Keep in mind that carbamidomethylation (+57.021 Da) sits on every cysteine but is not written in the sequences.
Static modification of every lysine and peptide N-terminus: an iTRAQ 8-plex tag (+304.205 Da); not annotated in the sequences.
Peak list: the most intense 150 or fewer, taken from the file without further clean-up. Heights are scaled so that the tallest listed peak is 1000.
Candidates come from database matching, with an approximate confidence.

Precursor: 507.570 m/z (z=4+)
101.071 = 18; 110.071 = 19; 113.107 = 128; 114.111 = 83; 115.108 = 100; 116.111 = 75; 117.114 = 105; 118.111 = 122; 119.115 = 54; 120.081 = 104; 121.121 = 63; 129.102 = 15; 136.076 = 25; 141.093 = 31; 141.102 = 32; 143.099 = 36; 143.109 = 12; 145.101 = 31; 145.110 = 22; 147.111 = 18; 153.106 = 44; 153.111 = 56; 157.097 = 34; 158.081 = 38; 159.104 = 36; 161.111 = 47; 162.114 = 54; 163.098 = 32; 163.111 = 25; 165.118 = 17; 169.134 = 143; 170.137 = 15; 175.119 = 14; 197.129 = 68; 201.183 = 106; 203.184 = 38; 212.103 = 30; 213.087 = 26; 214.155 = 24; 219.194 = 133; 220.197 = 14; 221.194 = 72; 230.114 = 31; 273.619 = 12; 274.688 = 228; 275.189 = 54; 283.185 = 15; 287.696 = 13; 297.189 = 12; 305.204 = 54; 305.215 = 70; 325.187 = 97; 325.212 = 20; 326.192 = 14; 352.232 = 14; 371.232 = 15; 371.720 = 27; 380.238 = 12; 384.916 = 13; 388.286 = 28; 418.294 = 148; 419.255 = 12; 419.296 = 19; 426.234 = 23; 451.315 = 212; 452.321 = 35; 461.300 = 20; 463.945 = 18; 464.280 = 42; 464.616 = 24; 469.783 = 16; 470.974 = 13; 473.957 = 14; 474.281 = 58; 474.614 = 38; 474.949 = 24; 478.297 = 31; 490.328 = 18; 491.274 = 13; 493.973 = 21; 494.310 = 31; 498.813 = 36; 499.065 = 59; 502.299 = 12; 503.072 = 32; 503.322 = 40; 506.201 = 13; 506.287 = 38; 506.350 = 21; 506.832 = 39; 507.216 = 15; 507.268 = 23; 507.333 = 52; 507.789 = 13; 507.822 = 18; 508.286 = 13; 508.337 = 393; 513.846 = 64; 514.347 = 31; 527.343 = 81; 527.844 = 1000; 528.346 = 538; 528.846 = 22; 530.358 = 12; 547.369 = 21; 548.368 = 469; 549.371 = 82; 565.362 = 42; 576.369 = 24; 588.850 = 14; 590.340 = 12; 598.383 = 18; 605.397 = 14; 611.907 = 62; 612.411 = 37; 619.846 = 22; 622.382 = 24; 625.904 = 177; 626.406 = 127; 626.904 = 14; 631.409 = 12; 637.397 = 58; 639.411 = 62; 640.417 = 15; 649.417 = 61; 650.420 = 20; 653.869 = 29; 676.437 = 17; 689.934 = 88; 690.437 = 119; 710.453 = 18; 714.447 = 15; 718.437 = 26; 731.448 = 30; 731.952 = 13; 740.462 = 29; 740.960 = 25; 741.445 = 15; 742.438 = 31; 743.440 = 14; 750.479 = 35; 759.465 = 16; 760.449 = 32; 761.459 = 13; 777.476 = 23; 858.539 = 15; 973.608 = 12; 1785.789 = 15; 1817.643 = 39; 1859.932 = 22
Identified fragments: 101.071 = imm Q, 113.107 = tag reporter, 114.111 = tag reporter, 115.108 = tag reporter, 116.111 = tag reporter, 117.114 = tag reporter, 118.111 = tag reporter, 119.115 = tag reporter, 121.121 = tag reporter, 169.134 = internal-PV-CO, 170.137 = internal-PV-CO isotope, 197.129 = internal-PV, 212.103 = internal-QT-H2O, 230.114 = internal-QT, 274.688 = y2++, 275.189 = y2++ isotope, 305.215 = whole tag, 325.187 = internal-PVQ, 325.212 = y3++, 326.192 = internal-PVQ isotope, 352.232 = y7++++, 380.238 = y4-H2O++, 418.294 = b1, 419.296 = b1 isotope, 426.234 = internal-PVQT, 451.315 = y1, 452.321 = y1 isotope, 478.297 = y6-H2O++, 490.328 = internal-GK, 503.072 = prec-H2O++++, 503.322 = prec-H2O++++ isotope, 527.844 = b4++, 528.346 = b4++ isotope, 528.846 = b4++ 2nd isotope, 530.358 = y2-H2O, 548.368 = y2, 549.371 = y2 isotope, 565.362 = b2, 576.369 = b5++, 622.382 = b3, 625.904 = b6++, 626.406 = b6++ isotope, 626.904 = b6++ 2nd isotope, 631.409 = y3-H2O, 637.397 = internal-FGK, 649.417 = y3, 650.420 = y3 isotope, 676.437 = prec+++, 689.934 = b7++, 690.437 = b7++ isotope, 731.448 = b8-H2O++, 731.952 = b8-H2O++ isotope, 740.462 = b8++, 740.960 = b8++ isotope, 759.465 = y4-H2O, 760.449 = y4-NH3, 761.459 = y4-NH3 isotope, 777.476 = y4, 858.539 = y5-H2O
Putative IDs:
- LFGKPVQTPK (99%)
Explained intensity: 62% | Stretches of unproven order: none

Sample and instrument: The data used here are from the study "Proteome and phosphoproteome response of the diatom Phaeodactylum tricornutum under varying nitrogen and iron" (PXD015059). Biological source: Phaeodactylum tricornutum. Sample details: material: cells; fraction: fraction 3. Note that the instrument was LTQ Orbitrap Velos.